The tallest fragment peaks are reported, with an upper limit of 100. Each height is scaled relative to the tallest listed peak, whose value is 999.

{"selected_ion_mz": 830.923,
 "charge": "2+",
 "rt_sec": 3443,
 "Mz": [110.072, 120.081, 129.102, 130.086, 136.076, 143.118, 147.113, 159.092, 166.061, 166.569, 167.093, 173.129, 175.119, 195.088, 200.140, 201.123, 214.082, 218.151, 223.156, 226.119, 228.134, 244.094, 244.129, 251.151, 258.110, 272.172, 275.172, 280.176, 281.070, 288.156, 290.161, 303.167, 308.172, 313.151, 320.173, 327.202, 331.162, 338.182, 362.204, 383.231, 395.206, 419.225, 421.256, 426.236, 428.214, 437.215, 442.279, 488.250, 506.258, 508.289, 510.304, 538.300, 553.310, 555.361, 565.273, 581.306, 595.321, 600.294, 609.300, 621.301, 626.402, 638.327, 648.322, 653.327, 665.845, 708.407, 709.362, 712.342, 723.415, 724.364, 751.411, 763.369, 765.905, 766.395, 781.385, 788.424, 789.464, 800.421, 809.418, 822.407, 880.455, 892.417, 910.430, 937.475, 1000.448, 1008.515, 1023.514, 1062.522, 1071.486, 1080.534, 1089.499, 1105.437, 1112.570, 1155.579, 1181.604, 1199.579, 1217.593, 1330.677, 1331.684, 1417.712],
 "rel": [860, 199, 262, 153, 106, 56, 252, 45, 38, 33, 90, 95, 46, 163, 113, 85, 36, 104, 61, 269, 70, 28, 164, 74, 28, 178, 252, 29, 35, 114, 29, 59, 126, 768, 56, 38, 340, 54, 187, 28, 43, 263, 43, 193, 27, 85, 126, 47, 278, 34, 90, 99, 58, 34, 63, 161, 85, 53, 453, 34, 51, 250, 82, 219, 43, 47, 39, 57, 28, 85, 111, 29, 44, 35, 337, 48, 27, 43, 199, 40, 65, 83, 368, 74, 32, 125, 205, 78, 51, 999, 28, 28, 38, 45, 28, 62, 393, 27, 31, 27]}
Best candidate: [Carbamyl]-SLSLHGIEGAFSGSGAK
Match probability: 99%
Modified residues: carbamylation on the N-terminus | Cleavages seen: 16 of 16 | Source protein: Cytosolic non-specific dipeptidase (CNDP2, Q96KP4) | Residues: 313-329 | Precursor neutral mass: 1659.831 Da
Peak identities: y1 +K 147.113 | y2 +A 218.151 | y3 +G 275.172 | y4 +S 362.204 | y5 +G 419.225 | y6 +S 506.258 | y7 +F 653.327 | y8 +A 724.364 | y9 +G 781.385 | y10 +E 910.430 | y11 +I 1023.514 | y12 +G 1080.534 | y13 +H 1217.593 | y13^2 609.300 | y14 +L 1330.677 | y14^2 665.845 | y15 +S 1417.712 | y15^2 709.362 | y16^2 +L 765.905 | b2 +[Carbamyl]-SL 244.129 | b3 +S 331.162 | b5 +LH 581.306 | b6 +G 638.327 | b7 +I 751.411 | b8 +E 880.455 | b9 +G 937.475 | b10 +A 1008.515 | b11 +F 1155.579 | y1-H2O 129.102 | y1-NH3 130.086 | y2-H2O 200.140 | y2-NH3 201.123 | y6-H2O 488.250 | y9-H2O 763.369 | y10-H2O 892.417 | y12-H2O 1062.522 | y13-H2O 1199.579 | y13-H2O^2 600.294 | b2-H2O 226.119 | b3-H2O 313.151 | b4-H2O 426.236 | a3 303.167 | a5 553.310 | a7 723.415 | prec-NH3^2 822.407 | internal HG-CO 167.093 | internal HG 195.088 | internal LH-CO 223.156 | internal LH 251.151 | internal EGA 258.110 | internal LHG 308.172 | internal SLH-H2O 320.173 | internal SLH 338.182 | internal SLHG 395.206 | internal LHGI 421.256 | internal HGIE 437.215 | imm. H 110.072 | imm. F 120.081 | y14+i 1331.684

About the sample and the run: Taxon: Homo sapiens. Sample conditions: clinical group: histologically normal; time: adult; material: kidney; extract: basic reversed-phase peptide fractionation; method: basic reversed-phase fractionation, LTQ Orbitrap Velos; fraction: 14. Frag. method: HCD.